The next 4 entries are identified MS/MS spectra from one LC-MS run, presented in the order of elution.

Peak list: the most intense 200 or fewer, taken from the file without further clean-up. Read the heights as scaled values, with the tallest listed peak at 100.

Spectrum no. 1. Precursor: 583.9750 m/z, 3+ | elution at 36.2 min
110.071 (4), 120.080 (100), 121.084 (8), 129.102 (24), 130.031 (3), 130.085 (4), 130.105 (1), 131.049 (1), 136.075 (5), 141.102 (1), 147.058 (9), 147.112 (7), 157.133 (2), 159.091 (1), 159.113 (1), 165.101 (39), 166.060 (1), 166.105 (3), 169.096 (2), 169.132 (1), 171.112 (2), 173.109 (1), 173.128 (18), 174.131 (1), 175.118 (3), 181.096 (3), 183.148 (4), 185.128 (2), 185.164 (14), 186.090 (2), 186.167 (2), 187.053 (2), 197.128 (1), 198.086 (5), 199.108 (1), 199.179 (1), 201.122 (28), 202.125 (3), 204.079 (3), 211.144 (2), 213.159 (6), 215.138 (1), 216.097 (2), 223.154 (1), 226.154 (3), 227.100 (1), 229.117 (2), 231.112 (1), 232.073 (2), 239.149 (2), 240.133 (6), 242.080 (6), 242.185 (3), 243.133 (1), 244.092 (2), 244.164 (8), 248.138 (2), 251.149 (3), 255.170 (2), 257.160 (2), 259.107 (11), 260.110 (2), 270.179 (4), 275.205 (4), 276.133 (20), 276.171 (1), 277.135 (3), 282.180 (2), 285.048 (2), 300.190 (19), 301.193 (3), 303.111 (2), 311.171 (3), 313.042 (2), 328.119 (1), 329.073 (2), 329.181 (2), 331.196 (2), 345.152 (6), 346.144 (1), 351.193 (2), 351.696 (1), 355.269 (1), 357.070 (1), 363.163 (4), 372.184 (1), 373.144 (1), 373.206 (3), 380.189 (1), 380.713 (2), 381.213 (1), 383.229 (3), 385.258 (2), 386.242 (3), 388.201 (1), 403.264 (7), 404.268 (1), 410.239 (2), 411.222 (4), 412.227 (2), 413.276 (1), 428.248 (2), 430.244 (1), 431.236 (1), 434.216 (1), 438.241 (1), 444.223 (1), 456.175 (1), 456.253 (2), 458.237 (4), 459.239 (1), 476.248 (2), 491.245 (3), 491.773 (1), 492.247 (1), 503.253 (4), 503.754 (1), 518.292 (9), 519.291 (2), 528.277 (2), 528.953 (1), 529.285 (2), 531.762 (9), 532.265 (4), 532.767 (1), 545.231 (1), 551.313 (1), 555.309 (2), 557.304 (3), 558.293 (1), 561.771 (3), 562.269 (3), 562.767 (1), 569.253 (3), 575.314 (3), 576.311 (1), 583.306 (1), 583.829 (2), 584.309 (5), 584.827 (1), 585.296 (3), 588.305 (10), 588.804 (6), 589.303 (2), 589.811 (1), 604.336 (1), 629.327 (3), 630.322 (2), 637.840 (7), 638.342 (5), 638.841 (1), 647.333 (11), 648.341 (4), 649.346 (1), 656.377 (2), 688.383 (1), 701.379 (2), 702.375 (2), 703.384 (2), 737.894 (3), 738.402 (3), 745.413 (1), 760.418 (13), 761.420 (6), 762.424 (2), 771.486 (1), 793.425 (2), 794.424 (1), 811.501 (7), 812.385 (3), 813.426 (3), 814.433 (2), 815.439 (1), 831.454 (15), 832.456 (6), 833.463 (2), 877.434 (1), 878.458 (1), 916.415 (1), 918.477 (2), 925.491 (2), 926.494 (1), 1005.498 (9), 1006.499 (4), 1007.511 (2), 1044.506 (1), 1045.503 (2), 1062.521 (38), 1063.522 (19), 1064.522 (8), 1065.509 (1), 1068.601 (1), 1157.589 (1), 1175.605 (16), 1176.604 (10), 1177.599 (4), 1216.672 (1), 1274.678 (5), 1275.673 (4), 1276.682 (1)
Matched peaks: 120.080 -> immonium F | 121.084 -> immonium F 13C | 129.102 -> y1-H2O | 130.085 -> y1-NH3 | 130.105 -> y1-H2O 13C | 147.112 -> y1 | 157.133 -> int AL-CO | 171.112 -> int IG | 173.128 -> int SI-CO | 174.131 -> int SI-CO 13C | 185.128 -> int AL | 185.164 -> int IV-CO | 186.167 -> int IV-CO 13C | 198.086 -> int QS-H2O | 201.122 -> int SI | 202.125 -> int SI 13C | 204.079 -> int GC[+71.0371]-CO | 213.159 -> int IV | 215.138 -> int LE-CO | 216.097 -> int QS | 232.073 -> int GC[+71.0371] | 243.133 -> int LE | 244.092 -> int DQ | 248.138 -> a2 | 257.160 -> int QK | 259.107 -> b2-NH3 | 260.110 -> b2-NH3 13C | 270.179 -> int VIG | 275.205 -> y2 | 276.133 -> b2 | 277.135 -> b2 13C | 282.180 -> int SIV-H2O | 300.190 -> int SIV | 301.193 -> int SIV 13C | 303.111 -> int GC[+71.0371]A | 311.171 -> int QSI-H2O | 329.181 -> int QSI | 345.152 -> b3-H2O | 363.163 -> b3 | 372.184 -> int DQK | 380.713 -> y6++ | 381.213 -> y6++ 13C | 386.242 -> y3-NH3 | 403.264 -> y3 | 404.268 -> y3 13C | 413.276 -> int SIVI | 428.248 -> int QSIV | 444.223 -> int VIGC[+71.0371] | 458.237 -> b4-H2O | 459.239 -> b4-H2O 13C | 476.248 -> b4 | 503.253 -> y8++ | 503.754 -> y8++ 13C | 518.292 -> y4 | 519.291 -> y4 13C | 531.762 -> y9++ | 532.265 -> y9++ 13C | 532.767 -> y9++ 13C2 | 557.304 -> b5-H2O | 558.293 -> b5-NH3 | 575.314 -> b5 | 588.305 -> y10++ | 588.804 -> y10++ 13C | 589.303 -> y10++ 13C2 | 629.327 -> y5-H2O | 637.840 -> y11++ | 638.342 -> y11++ 13C | 638.841 -> y11++ 13C2 | 647.333 -> y5 | 648.341 -> y5 13C | 649.346 -> y5 13C2 | 737.894 -> y13++ | 738.402 -> y13++ 13C | 760.418 -> y6 | 761.420 -> y6 13C | 762.424 -> y6 13C2 | 831.454 -> y7 | 832.456 -> y7 13C | 833.463 -> y7 13C2 | 1005.498 -> y8 | 1006.499 -> y8 13C | 1007.511 -> y8 13C2 | 1044.506 -> y9-H2O | 1045.503 -> y9-NH3 | 1062.521 -> y9 | 1063.522 -> y9 13C | 1064.522 -> y9 13C2 | 1157.589 -> y10-H2O | 1175.605 -> y10 | 1176.604 -> y10 13C | 1177.599 -> y10 13C2 | 1274.678 -> y11 | 1275.673 -> y11 13C | 1276.682 -> y11 13C2
Potential peptides:
1. FQSIVIGC[+71.0371]ALEDQKK [probable]
Protein's organism: Homo sapiens

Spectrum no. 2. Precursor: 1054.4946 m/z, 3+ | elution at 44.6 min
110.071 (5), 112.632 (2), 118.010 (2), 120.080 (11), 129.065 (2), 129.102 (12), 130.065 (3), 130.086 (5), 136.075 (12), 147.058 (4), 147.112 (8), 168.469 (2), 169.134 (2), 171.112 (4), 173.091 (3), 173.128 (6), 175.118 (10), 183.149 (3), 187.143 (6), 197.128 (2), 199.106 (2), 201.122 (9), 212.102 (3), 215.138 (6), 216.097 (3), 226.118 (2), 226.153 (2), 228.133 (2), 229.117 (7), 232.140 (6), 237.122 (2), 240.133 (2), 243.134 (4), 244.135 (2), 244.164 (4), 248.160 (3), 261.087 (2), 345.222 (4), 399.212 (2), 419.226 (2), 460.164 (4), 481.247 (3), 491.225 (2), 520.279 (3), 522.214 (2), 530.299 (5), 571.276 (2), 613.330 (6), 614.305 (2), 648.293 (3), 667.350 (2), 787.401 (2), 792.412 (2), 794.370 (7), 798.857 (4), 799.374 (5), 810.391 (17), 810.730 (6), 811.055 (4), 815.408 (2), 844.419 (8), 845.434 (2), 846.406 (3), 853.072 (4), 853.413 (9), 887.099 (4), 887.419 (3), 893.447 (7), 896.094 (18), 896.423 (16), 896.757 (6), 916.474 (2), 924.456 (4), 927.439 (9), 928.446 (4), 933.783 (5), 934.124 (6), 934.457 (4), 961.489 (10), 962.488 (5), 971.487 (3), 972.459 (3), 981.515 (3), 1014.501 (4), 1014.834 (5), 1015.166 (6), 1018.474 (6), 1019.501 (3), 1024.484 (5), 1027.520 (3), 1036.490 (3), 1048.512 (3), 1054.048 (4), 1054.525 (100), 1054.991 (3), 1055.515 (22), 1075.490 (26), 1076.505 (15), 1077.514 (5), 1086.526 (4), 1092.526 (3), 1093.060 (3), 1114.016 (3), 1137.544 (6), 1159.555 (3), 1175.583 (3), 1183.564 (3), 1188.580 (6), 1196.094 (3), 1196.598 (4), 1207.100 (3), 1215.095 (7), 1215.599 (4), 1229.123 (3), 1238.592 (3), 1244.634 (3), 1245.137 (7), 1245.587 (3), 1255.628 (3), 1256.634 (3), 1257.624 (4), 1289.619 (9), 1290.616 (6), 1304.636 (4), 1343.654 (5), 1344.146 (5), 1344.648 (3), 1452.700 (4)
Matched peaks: 110.071 -> immonium H | 136.075 -> immonium Y | 171.112 -> b2 | 175.118 -> y1 | 216.097 -> int ASG | 232.140 -> y2 | 240.133 -> b3-H2O | 345.222 -> y3 | 530.299 -> y5 | 787.401 -> y7 | 794.370 -> b8 | 798.857 -> b16++ | 844.419 -> y8 | 846.406 -> b17-H2O++ | 893.447 -> b9 | 1018.474 -> y9 | 1024.484 -> b10 | 1048.512 -> parent-H2O+++ | 1075.490 -> y10 | 1137.544 -> b11 | 1159.555 -> b22++ | 1175.583 -> y22-H2O++ | 1188.580 -> y11 | 1238.592 -> b12 | 1289.619 -> y12 | 1290.616 -> y12 13C | 1452.700 -> y13
Potential peptides:
1. VASGNDHLVMLTADGDLYTLGC[+71.0371]GEQGQLGR [probable]
Protein's organism: Homo sapiens

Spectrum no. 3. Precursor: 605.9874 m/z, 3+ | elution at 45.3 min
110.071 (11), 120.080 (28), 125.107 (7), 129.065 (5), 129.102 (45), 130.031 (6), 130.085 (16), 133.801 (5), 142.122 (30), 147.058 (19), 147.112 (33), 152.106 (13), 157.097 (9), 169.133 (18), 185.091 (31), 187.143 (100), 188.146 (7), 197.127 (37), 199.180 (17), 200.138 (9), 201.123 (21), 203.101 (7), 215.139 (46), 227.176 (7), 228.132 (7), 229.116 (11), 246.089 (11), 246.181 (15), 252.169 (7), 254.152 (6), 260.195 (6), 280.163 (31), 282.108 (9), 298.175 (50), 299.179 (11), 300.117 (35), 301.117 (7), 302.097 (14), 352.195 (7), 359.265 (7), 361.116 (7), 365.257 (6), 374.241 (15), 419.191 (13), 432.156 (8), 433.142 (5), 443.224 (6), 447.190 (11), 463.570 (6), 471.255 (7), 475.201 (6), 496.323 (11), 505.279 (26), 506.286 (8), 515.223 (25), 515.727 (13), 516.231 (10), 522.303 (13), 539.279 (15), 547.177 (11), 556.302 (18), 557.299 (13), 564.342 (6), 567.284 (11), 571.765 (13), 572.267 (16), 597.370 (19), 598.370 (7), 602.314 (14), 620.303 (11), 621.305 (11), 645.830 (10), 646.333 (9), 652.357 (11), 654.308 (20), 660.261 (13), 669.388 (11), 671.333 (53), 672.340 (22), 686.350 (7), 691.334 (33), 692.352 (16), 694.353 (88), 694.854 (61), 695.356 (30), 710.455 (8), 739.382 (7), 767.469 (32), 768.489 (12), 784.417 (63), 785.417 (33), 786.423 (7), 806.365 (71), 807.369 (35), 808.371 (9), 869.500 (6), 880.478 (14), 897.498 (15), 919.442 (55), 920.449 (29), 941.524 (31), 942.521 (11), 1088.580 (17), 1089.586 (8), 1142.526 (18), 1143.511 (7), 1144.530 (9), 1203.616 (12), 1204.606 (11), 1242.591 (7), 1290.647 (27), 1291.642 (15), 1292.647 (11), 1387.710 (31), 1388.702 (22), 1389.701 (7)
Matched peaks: 110.071 -> immonium H | 120.080 -> immonium F | 129.102 -> y1-H2O | 130.085 -> y1-NH3 | 147.112 -> y1 | 187.143 -> a2 | 188.146 -> a2 13C | 197.127 -> b2-H2O | 215.139 -> b2 | 246.181 -> y2 | 282.108 -> int PSD-H2O | 298.175 -> b3-H2O | 299.179 -> b3-H2O 13C | 300.117 -> int PSD | 301.117 -> int PSD 13C | 352.195 -> int LTH | 359.265 -> y3 | 447.190 -> int PSDF | 496.323 -> y4 | 597.370 -> y5 | 598.370 -> y5 13C | 602.314 -> y10++ | 645.830 -> y11++ | 646.333 -> y11++ 13C | 694.353 -> y12++ | 694.854 -> y12++ 13C | 695.356 -> y12++ 13C2 | 710.455 -> y6 | 767.469 -> y7 | 941.524 -> y8 | 942.521 -> y8 13C | 1088.580 -> y9 | 1089.586 -> y9 13C | 1203.616 -> y10 | 1290.647 -> y11 | 1291.642 -> y11 13C | 1292.647 -> y11 13C2 | 1387.710 -> y12 | 1388.702 -> y12 13C | 1389.701 -> y12 13C2
Potential peptides:
1. LTTLPSDFC[+71.0371]GLTHLVK [probable]
Protein's organism: Homo sapiens

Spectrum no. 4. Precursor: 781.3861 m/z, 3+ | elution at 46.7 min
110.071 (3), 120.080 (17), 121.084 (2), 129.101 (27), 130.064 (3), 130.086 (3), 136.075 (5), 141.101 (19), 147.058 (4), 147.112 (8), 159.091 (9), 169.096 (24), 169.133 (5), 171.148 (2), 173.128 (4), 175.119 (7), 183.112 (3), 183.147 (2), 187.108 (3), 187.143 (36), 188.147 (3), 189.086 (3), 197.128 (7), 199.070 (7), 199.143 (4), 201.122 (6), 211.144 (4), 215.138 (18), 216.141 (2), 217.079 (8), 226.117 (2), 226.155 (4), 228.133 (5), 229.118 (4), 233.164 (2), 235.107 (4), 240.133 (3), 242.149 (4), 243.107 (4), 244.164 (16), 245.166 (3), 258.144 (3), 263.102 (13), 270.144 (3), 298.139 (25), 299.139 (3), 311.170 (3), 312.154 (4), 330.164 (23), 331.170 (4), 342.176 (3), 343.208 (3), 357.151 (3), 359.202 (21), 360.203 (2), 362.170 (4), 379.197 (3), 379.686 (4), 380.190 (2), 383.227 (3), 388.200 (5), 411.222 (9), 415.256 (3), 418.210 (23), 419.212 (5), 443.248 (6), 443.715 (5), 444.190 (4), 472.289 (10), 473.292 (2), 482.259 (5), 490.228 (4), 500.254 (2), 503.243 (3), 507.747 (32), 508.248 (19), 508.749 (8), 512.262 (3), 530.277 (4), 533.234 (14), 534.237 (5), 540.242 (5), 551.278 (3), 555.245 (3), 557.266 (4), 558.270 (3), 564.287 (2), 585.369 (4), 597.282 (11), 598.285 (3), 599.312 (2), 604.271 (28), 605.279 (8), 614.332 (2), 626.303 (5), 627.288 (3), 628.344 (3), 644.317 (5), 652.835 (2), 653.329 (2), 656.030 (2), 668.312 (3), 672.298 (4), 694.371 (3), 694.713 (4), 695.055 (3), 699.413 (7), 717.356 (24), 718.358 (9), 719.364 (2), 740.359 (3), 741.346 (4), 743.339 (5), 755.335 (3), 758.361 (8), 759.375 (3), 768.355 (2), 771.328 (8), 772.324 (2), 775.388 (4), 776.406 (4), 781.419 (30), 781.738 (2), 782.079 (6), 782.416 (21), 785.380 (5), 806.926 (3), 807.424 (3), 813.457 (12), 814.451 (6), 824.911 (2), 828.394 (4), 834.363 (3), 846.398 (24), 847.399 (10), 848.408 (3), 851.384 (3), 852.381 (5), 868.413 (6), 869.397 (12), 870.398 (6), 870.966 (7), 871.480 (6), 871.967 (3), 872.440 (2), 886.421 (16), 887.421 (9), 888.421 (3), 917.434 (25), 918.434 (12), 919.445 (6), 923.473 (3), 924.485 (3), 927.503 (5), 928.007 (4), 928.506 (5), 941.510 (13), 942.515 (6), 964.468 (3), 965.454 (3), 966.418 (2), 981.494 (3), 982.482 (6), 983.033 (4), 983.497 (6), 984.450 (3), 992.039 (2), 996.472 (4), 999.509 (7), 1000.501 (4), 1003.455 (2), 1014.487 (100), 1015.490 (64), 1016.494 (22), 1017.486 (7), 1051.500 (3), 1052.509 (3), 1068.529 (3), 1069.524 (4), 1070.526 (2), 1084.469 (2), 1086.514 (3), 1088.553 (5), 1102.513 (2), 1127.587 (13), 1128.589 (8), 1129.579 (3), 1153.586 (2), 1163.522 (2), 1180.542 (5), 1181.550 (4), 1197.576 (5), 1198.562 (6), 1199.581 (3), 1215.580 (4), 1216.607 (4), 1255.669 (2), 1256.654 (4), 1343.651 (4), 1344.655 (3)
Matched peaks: 129.101 -> y1-H2O | 130.086 -> y1-NH3 | 141.101 -> int PA-CO | 147.112 -> y1 | 169.096 -> int PA | 173.128 -> int LS-CO | 183.112 -> int LS-H2O | 183.147 -> int IP-CO | 187.143 -> a2 | 188.147 -> a2 13C | 189.086 -> int SE-CO | 197.128 -> b2-H2O | 199.070 -> int SE-H2O | 201.122 -> int LS | 211.144 -> int IP | 215.138 -> b2 | 216.141 -> b2 13C | 217.079 -> int SE | 226.155 -> y2-H2O | 229.118 -> int LD | 242.149 -> int QL | 243.107 -> int NQ | 244.164 -> y2 | 245.166 -> y2 13C | 298.139 -> int PAE | 299.139 -> int PAE 13C | 312.154 -> b3-H2O | 330.164 -> b3 | 331.170 -> b3 13C | 357.151 -> int NNQ | 411.222 -> int EIPA | 415.256 -> a4 | 418.210 -> y3 | 419.212 -> y3 13C | 443.248 -> b4 | 482.259 -> int PAELA | 507.747 -> y9++ | 508.248 -> y9++ 13C | 508.749 -> y9++ 13C2 | 530.277 -> b5 | 533.234 -> y4 | 534.237 -> y4 13C | 564.287 -> y10++ | 597.282 -> int PAELAD | 598.285 -> int PAELAD 13C | 604.271 -> y5 | 605.279 -> y5 13C | 644.317 -> b6 | 717.356 -> y6 | 718.358 -> y6 13C | 719.364 -> y6 13C2 | 740.359 -> b7-H2O | 758.361 -> b7 | 775.388 -> parent-H2O+++ | 828.394 -> y7-H2O | 846.398 -> y7 | 847.399 -> y7 13C | 848.408 -> y7 13C2 | 868.413 -> b8-H2O | 869.397 -> b8-NH3 | 870.398 -> b8-NH3 13C | 886.421 -> b8 | 887.421 -> b8 13C | 888.421 -> b8 13C2 | 917.434 -> y8 | 918.434 -> y8 13C | 919.445 -> y8 13C2 | 981.494 -> b9-H2O | 982.482 -> b9-NH3 | 996.472 -> y9-H2O | 999.509 -> b9 | 1014.487 -> y9 | 1015.490 -> y9 13C | 1016.494 -> y9 13C2 | 1068.529 -> b10-H2O | 1069.524 -> b10-H2O 13C | 1070.526 -> b10-H2O 13C2 | 1197.576 -> b11-H2O | 1198.562 -> b11-NH3 | 1215.580 -> b11 | 1343.651 -> y12 | 1344.655 -> y12 13C
Potential peptides:
1. TLDLSNNQLSEIPAELADC[+71.0371]PK [probable]
Protein's organism: Homo sapiens
Further peaks fit a co-eluting peptide: FDVQLKDLEKWQNNLLPSR (3+, m/z 781.75): 175.119 -> y1 | 263.102 -> b2 | 359.202 -> y3 | 362.170 -> b3 | 490.228 -> b4 | 585.369 -> y5 | 699.413 -> y6 | 813.457 -> y7 | 941.510 -> y8 | 1088.553 -> b9 | 1127.587 -> y9

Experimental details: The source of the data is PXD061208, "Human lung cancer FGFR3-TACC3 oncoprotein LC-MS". The sample comes from Homo sapiens. The study looks for interaction partners that may mediate oncogenesis driven by the FGFR3-TACC3 fusion in lung cancer. FLAG immunoprecipitates from A549 cells expressing FGFR3 or one of two FGFR3-TACC3 fusion variants (FTS, FTL) were analysed by label-free quantitative proteomics. Recorded for this sample: strain: A549; material: cell lysate immunoprecipitate; extract: anti-FLAG immunoprecipitation. Proteolysis was carried out with trypsin. Setup: Orbitrap Exploris 480, HCD.